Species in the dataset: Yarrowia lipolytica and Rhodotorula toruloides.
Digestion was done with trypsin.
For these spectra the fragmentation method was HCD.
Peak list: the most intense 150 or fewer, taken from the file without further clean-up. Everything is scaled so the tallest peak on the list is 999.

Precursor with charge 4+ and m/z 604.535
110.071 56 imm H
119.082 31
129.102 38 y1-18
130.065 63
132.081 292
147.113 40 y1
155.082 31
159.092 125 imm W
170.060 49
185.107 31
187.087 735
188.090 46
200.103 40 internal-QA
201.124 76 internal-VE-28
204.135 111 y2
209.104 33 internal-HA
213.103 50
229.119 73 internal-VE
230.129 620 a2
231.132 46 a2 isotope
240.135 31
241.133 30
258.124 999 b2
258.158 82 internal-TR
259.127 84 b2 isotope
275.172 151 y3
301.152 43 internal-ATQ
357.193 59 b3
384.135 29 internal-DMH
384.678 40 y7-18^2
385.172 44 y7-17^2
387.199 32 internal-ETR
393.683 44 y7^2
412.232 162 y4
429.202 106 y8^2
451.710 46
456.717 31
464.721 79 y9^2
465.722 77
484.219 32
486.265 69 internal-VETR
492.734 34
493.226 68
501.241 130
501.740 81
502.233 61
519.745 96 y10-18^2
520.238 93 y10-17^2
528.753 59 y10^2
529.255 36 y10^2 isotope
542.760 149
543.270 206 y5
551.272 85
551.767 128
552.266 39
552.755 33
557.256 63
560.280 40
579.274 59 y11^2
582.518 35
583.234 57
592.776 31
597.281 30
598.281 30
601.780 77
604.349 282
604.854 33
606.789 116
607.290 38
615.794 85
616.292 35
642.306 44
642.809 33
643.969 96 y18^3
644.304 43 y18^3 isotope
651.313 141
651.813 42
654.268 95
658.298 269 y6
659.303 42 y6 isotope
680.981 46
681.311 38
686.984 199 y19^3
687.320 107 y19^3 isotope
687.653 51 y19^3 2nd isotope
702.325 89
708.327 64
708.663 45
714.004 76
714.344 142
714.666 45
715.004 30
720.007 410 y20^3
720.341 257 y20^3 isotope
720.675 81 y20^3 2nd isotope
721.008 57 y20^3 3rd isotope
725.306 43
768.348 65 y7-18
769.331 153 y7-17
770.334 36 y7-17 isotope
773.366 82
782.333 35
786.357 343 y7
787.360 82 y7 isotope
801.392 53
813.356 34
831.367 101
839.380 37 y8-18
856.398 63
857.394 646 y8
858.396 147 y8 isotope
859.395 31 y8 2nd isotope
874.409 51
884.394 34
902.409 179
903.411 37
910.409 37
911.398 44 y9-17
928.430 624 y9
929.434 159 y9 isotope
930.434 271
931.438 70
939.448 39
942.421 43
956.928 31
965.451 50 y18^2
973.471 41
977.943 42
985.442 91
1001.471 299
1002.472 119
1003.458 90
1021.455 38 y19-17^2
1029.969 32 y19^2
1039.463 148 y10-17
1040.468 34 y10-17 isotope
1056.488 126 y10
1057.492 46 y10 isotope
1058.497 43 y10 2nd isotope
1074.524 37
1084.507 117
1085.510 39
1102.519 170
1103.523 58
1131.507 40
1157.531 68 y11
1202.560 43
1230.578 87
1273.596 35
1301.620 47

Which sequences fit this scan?
AWVETRPMSEATQAAQDMHAGK 0.99